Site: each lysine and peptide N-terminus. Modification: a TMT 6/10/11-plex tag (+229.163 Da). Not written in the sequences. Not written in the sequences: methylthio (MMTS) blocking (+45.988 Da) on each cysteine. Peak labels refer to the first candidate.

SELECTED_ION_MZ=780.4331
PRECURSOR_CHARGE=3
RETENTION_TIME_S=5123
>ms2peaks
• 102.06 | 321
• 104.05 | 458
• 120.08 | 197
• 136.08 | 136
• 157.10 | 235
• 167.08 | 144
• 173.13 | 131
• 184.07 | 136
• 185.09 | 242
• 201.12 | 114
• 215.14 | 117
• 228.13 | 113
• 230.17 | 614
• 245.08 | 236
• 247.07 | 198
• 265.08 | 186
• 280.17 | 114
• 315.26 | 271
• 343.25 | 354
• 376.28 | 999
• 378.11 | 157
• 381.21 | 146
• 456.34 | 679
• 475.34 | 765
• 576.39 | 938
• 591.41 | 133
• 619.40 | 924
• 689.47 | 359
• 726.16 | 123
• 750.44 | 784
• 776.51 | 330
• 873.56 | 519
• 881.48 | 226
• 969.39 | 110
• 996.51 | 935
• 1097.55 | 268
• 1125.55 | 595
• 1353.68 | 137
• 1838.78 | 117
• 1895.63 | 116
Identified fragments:
- y1 +K, 376.28
- y2 +V, 475.34
- y3 +T, 576.39
- y4 +L, 689.47
- y5 +S, 776.51
- y6 +P, 873.56
- b1 +I, 343.25
- b2 +L, 456.34
- b3 +Y, 619.40
- b4 +M, 750.44
- b5 +M, 881.48
- b6 +D, 996.51
- b7 +E, 1125.55
- a1, 315.26
- a3, 591.41
- a7, 1097.55
- int PS-CO, 157.10
- int PS-H2O, 167.08
- int SL-CO, 173.13
- int PS, 185.09
- int SL, 201.12
- int LT, 215.14
- int IN, 228.13
- int DE, 245.08
- int MD, 247.07
- int MMD, 378.11
- immonium E, 102.06
- immonium M, 104.05
- immonium Y, 136.08
- cleaved tag, 230.17
Candidates: {"ILYMMDEINNPSLTVK": 0.99}
PTMs: only the fixed ones; Chemical formula: C99[13C]8H177N21[15N]2O30S2; Theoretical neutral mass: 2338.2682 Da; Precursor error: +4.0 ppm; Explained intensity: 90%; Neutral mass: 2338.277 Da; Order not fixed by the main ion series: I8-N10

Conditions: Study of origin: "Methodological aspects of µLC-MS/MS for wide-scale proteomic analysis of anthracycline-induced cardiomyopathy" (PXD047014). This one is from Oryctolagus cuniculus. The peptides come from proteins digested with trypsin. Spectra from Q Exactive, fragmentation method HCD.